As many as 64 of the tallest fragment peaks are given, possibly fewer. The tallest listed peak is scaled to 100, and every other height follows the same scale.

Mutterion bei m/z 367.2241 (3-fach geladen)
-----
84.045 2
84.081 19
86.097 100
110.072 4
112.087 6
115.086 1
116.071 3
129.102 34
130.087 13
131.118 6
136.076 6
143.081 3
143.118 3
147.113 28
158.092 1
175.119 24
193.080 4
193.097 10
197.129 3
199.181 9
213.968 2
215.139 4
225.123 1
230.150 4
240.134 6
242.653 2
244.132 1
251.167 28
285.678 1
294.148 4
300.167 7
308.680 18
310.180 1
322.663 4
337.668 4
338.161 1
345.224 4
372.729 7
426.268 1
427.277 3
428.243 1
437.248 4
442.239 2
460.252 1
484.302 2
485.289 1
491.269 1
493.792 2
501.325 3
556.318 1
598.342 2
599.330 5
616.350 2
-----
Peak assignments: 84.045 immonium E-H2O, 84.081 immonium K-NH3, 86.097 immonium L/I, 112.087 immonium R-NH3, 158.092 y1-NH3, 175.119 y1, 199.181 a2, 242.653 y4-NH3++, 251.167 y4++, 300.167 y5-NH3++, 308.680 y5++, 372.729 y6++, 427.277 y3-NH3, 428.243 y7-H2O++, 437.248 y7++, 442.239 int(N(+0.98)GIR), 484.302 y4-NH3, 493.792 y8++, 501.325 y4, 616.350 y5
Best candidate: IIEKN(+0.98)GIRR (confidence 99%)
Error: -0.4 ppm | Bond coverage: 6 of 8 | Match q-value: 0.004 | Residues whose order the peaks leave open: G6-R8

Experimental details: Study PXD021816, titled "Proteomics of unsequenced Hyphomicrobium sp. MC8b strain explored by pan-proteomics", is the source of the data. Organism: Hyphomicrobium sp. MC8b. Sample conditions: strain: MC8b; material: cells; medium: mineral minimal medium; time: exponential phase; genome: PRJEB40967. The digest was prepared with trypsin. Source instrument: Q Exactive HF.